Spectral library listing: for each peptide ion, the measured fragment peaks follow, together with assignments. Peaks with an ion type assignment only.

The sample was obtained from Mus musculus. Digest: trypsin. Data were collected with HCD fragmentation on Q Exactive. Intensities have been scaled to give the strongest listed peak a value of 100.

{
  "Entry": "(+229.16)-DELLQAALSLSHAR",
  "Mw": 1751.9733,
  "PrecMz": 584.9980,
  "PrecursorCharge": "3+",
  "peak_list": {"101.071": [31, "imm(Q)"],"110.071": [14, "imm(H)"],"157.133": [4, "internal AL-CO"],"172.108": [3, "internal QA-CO"],"173.128": [7, "internal LS-CO"],"175.119": [17, "y_1"],"185.128": [2, "internal AL"],"192.111": [2, "y_3(2+)"],"197.103": [2, "internal SH-CO"],"200.103": [4, "internal QA"],"201.123": [5, "internal LS"],"209.103": [4, "internal HA"],"225.098": [8, "internal SH"],"230.170": [5, "cleaved tag"],"235.627": [2, "y_4(2+)"],"242.149": [7, "internal LQ"],"246.156": [7, "y_2"],"271.140": [2, "internal QAA"],"296.135": [3, "internal SHA"],"335.685": [3, "y_6(2+)"],"345.197": [7, "b_1"],"366.188": [7, "y_3-NH3"],"383.214": [7, "y_3"],"425.214": [2, "internal SLSH"],"446.244": [5, "a_2"],"453.219": [5, "y_4-NH3"],"470.246": [20, "y_4"],"474.239": [41, "b_2"],"559.328": [9, "a_3"],"569.312": [2, "b_3-H2O"],"583.330": [14, "y_5"],"587.323": [100, "b_3"],"652.347": [2, "y_6-H2O"],"653.335": [5, "y_6-NH3"],"670.362": [46, "y_6"],"672.412": [7, "a_4"],"700.406": [58, "b_4"],"766.422": [2, "y_7-NH3"],"783.445": [29, "y_7"],"800.469": [3, "a_5"],"828.465": [24, "b_5"],"837.456": [2, "y_8-NH3"],"854.483": [21, "y_8"],"882.475": [2, "b_6-NH3"],"899.502": [12, "b_6"],"925.519": [19, "y_9"],"953.515": [2, "b_7-NH3"],"970.539": [7, "b_7"],"1036.553": [2, "y_10-NH3"],"1053.577": [4, "y_10"]}
}
Match probability: 99%

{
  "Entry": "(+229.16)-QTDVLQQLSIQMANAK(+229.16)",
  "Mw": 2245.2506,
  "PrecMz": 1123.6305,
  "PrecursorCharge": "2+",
  "peak_list": {"101.071": [4, "imm(Q)"],"230.170": [79, "cleaved tag"],"242.149": [6, "internal LQ"],"257.124": [5, "internal QQ"],"316.149": [3, "internal TDV"],"329.181": [3, "internal QLS"],"330.233": [13, "a_1"],"358.228": [31, "b_1"],"370.208": [4, "internal LQQ"],"376.275": [36, "y_1"],"431.281": [3, "a_2"],"447.312": [24, "y_2"],"459.275": [11, "b_2"],"561.355": [25, "y_3"],"574.302": [100, "b_3"],"632.392": [23, "y_4"],"645.376": [6, "a_4"],"673.370": [47, "b_4"],"758.458": [5, "a_5"],"763.432": [20, "y_5"],"786.454": [35, "b_5"],"874.464": [8, "y_6-NH3"],"886.517": [6, "a_6"],"891.490": [23, "y_6"],"914.513": [29, "b_6"],"1004.575": [10, "y_7"],"1014.577": [4, "a_7"],"1042.571": [27, "b_7"],"1074.578": [3, "y_8-NH3"],"1091.606": [23, "y_8"],"1114.626": [4, "precursor-H2O(2+)"],"1115.118": [9, "precursor-NH3(2+)"],"1155.656": [14, "b_8"],"1204.690": [12, "y_9"],"1224.676": [9, "b_9-H2O"],"1242.687": [12, "b_9"],"1315.722": [5, "y_10-NH3"],"1332.751": [9, "y_10"],"1337.762": [8, "b_10-H2O"],"1355.777": [3, "b_10"],"1443.780": [4, "y_11-NH3"],"1460.808": [7, "y_11"],"1483.833": [7, "b_11"],"1573.894": [7, "y_12"],"1672.963": [5, "y_13"]}
}
Match probability: 99%

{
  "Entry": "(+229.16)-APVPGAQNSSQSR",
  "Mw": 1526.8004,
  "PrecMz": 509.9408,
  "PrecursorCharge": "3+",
  "peak_list": {"101.071": [19, "imm(Q)"],"112.087": [4, "imm(R-NH3)"],"155.081": [38, "internal PG"],"158.092": [7, "y_1-NH3"],"175.119": [20, "y_1"],"200.103": [4, "internal AQ"],"202.082": [4, "internal NS"],"226.118": [18, "internal PGA"],"230.170": [20, "cleaved tag"],"245.124": [4, "y_2-NH3"],"262.151": [10, "y_2"],"273.212": [8, "a_1"],"301.207": [59, "b_1"],"354.176": [9, "internal PGAQ"],"373.181": [4, "y_3-NH3"],"390.209": [6, "y_3"],"394.685": [5, "y_7-H2O(2+)"],"398.259": [25, "b_2"],"469.333": [39, "a_3"],"477.241": [18, "y_4"],"497.328": [100, "b_3"],"564.273": [25, "y_5"],"623.405": [3, "a_5"],"651.401": [34, "b_5"],"660.301": [4, "y_6-H2O"],"661.289": [9, "y_6-NH3"],"678.315": [34, "y_6"],"694.444": [10, "a_6"],"722.439": [13, "b_6"],"789.346": [13, "y_7-NH3"],"806.373": [12, "y_7"],"877.410": [4, "y_8"],"917.407": [11, "y_9-NH3"],"934.432": [13, "y_9"]}
}
Match probability: 99%